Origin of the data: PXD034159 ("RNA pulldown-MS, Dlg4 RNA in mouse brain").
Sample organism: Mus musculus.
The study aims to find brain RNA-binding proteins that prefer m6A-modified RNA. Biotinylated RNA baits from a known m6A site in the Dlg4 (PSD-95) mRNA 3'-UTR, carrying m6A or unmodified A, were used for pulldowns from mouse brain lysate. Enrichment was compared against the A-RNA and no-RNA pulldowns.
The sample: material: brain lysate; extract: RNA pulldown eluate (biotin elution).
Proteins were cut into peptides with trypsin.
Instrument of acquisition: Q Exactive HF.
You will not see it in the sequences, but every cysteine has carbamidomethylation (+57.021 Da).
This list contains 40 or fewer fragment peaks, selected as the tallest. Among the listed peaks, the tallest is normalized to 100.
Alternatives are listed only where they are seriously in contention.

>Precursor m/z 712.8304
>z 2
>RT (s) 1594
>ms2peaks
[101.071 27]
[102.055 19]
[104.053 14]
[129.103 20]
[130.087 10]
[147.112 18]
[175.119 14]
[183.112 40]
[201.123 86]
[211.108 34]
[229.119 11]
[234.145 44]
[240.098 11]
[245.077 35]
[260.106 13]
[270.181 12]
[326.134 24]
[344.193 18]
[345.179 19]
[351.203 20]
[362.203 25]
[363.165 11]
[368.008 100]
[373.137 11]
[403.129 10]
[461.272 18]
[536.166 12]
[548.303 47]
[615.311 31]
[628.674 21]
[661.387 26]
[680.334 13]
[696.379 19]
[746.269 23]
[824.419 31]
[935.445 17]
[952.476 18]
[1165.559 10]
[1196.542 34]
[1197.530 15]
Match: EVDEQM[Dioxidation]LSVQSK
Posterior probability: 0.90
Modified residues: dioxidation on M6 | Elemental formula: C57H97N15O25S | Precursor mass error: -2.7 ppm | Share of listed intensity explained: 65% | Bond coverage: 9 of 11 | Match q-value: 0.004 | Protein's organism: Mus musculus | Neutral mass: 1423.646 Da
Fragment annotation: 147.112 y1; 234.145 y2; 362.203 y3; 461.272 y4; 548.303 y5; 661.387 y6; 824.419 y7; 952.476 y8; 1196.542 y10; 229.119 b2; 129.103 y1-H2O; 130.087 y1-NH3; 344.193 y3-H2O; 345.179 y3-NH3; 935.445 y8-NH3; 211.108 b2-H2O; 326.134 b3-H2O; 746.269 b6-H2O; 102.055 a1; 201.123 a2; 245.077 int. DE; 373.137 int. DEQ; 536.166 int. DEQM[Dioxidation]; 101.071 imm Q; 104.053 imm M